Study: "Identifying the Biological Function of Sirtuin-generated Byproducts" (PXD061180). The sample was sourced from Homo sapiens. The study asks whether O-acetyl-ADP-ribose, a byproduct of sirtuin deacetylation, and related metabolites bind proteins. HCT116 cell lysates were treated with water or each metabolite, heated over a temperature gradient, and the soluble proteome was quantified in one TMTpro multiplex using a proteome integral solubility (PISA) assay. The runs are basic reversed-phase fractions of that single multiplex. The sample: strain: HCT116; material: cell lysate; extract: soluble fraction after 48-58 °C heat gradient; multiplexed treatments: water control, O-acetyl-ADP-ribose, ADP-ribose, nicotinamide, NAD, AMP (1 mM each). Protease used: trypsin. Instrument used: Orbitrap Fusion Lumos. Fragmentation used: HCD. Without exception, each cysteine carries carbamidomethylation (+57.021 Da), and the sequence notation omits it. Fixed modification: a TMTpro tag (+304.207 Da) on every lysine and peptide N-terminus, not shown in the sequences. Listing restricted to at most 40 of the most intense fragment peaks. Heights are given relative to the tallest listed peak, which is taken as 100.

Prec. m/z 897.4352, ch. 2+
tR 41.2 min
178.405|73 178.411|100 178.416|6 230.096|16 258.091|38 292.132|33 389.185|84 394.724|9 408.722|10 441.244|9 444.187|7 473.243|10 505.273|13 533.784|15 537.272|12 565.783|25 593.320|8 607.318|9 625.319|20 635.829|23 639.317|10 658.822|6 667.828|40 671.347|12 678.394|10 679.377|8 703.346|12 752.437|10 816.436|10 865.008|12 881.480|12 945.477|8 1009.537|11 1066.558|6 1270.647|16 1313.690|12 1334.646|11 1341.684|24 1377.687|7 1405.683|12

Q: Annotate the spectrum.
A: y2 +CL 292.132, y3 +P 389.185, b4 679.377, b5 +H 816.436, b6 +E 945.477, b7++ +Q 537.272, b8++ +G 565.783, b9++ +F 639.317, b10 +G 1334.646, b10++ 667.828, b11 +A 1405.683, b11++ 703.346, b5-CH4SO 752.437, b6-CH4SO 881.480, b7-CH4SO 1009.537, b8-CH4SO 1066.558, b10-CH4SO 1270.647, b10-H2O++ 658.822, b11-CH4SO 1341.684, a11 1377.687

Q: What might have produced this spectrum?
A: M[Oxidation]GLGHEQGFGAPCL
Conf.: 99%
Alternative assignments: none

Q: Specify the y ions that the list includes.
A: y2 and y3.

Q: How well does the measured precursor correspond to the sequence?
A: We calculate m/z 897.4353, so the error is -0.1 ppm.

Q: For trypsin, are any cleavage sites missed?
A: No, none.

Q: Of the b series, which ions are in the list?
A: b4, b5, b6, b7, b8, b9, b10 and b11.